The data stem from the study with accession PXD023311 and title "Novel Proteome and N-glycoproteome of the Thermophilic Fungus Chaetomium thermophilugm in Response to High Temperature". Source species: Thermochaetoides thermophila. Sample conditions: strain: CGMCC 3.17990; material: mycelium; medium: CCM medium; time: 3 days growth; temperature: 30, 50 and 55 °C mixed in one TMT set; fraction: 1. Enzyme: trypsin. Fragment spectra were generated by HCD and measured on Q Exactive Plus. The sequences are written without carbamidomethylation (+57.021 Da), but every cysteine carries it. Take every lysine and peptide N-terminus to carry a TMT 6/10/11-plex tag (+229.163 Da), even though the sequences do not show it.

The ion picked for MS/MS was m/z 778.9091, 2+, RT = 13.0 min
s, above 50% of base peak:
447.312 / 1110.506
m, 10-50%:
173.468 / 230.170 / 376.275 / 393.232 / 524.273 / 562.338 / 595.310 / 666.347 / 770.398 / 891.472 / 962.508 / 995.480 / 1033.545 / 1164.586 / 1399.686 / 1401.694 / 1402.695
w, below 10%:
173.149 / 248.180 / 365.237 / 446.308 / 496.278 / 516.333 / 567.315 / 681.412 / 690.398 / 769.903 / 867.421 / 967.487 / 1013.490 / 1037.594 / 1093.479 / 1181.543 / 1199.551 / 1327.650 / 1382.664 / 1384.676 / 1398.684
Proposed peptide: YDWVWSDK [75%]
Ions assigned:
230.170	tag ion
365.237	a1
376.275	y1
393.232	b1
666.347	a3
769.903	precursor-H2O^2
770.398	precursor-NH3^2
1164.586	y7
1181.543	b7